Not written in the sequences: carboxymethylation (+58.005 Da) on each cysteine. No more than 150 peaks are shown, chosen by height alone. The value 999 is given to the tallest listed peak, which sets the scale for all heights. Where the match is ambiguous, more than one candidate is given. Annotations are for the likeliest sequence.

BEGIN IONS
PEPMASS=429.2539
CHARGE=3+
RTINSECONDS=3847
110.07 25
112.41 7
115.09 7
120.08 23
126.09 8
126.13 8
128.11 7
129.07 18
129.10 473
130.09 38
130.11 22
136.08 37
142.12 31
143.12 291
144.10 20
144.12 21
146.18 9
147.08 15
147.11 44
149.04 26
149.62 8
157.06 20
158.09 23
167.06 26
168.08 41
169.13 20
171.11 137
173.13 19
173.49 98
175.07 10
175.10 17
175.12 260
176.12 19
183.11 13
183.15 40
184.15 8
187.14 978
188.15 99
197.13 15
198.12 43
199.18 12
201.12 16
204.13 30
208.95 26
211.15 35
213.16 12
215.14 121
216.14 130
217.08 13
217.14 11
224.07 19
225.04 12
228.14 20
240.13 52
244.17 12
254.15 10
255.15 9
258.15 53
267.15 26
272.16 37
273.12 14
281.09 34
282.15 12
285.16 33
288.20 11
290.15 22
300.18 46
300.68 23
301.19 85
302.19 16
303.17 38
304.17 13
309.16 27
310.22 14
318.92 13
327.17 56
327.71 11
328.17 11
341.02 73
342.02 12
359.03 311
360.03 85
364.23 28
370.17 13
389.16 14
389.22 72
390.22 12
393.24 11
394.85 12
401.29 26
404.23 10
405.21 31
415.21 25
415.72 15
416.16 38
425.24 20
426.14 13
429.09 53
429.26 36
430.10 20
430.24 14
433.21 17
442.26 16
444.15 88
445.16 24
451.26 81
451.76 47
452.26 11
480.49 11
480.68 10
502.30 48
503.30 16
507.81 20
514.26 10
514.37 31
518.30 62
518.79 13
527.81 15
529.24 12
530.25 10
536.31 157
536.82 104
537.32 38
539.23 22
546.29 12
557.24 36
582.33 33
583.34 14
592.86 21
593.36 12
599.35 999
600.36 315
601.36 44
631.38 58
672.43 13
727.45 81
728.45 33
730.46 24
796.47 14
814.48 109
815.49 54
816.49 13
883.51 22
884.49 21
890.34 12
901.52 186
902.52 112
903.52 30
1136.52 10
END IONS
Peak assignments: 175.12 (y1 +R) | 290.15 (y2 +D) | 389.22 (y3 +V) | 502.30 (y4 +I) | 599.35 (y5 +P) | 300.18 (y5++) | 727.45 (y6 +K) | 364.23 (y6++) | 814.48 (y7 +S) | 901.52 (y8 +S) | 451.26 (y8++) | 507.81 (y9++ +L) | 536.31 (y10++ +G) | 592.86 (y11++ +L) | 215.14 (b2 +TL) | 272.16 (b3 +G) | 158.09 (y1-NH3) | 273.12 (y2-NH3) | 582.33 (y5-NH3) | 796.47 (y7-H2O) | 883.51 (y8-H2O) | 884.49 (y8-NH3) | 442.26 (y8-H2O++) | 527.81 (y10-NH3++) | 197.13 (b2-H2O) | 254.15 (b3-H2O) | 187.14 (a2) | 244.17 (a3) | 143.12 (internal LG-CO) | 147.08 (internal SS-CO) | 157.06 (internal SS-H2O) | 171.11 (internal LG) | 173.13 (internal LS-CO) | 175.07 (internal SS) | 183.11 (internal LS-H2O) | 183.15 (internal PI-CO) | 198.12 (internal SK-H2O) | 201.12 (internal LS) | 211.15 (internal PI) | 213.16 (internal IV) | 216.14 (internal SK) | 240.13 (internal GLS-H2O) | 258.15 (internal GLS) | 285.16 (internal SSK-H2O) | 303.17 (internal SSK) | 310.22 (internal PIV) | 144.12 (internal LG-CO M+1) | 176.12 (y1 M+1) | 184.15 (internal PI-CO M+1) | 188.15 (a2 M+1) | 217.14 (internal SK M+1) | 300.68 (y5++ M+1) | 390.22 (y3 M+1) | 451.76 (y8++ M+1) | 452.26 (y8++ M+2) | 503.30 (y4 M+1) | 536.82 (y10++ M+1) | 537.32 (y10++ M+2) | 583.34 (y5-NH3 M+1) | 593.36 (y11++ M+1) | 600.36 (y5 M+1) | 601.36 (y5 M+2) | 728.45 (y6 M+1) | 815.49 (y7 M+1) | 816.49 (y7 M+2) | 902.52 (y8 M+1) | 903.52 (y8 M+2)
First choice: TLGLSSKPIVDR (0.99)
Molecular formula: C56H100N16O18; Theoretical neutral mass: 1284.7402 Da; Precursor mass error: -0.2 ppm; Intensity explained: 66%; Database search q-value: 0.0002; Protein: Synaptojanin-2 (SYNJ2, O15056); Location: 411-422; Protein's organism: Homo sapiens; Measured neutral mass: 1284.740 Da

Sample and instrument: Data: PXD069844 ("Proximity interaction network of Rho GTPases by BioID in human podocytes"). Source organism: Homo sapiens. The protein sample was treated with trypsin for digestion. The data come from Orbitrap Fusion.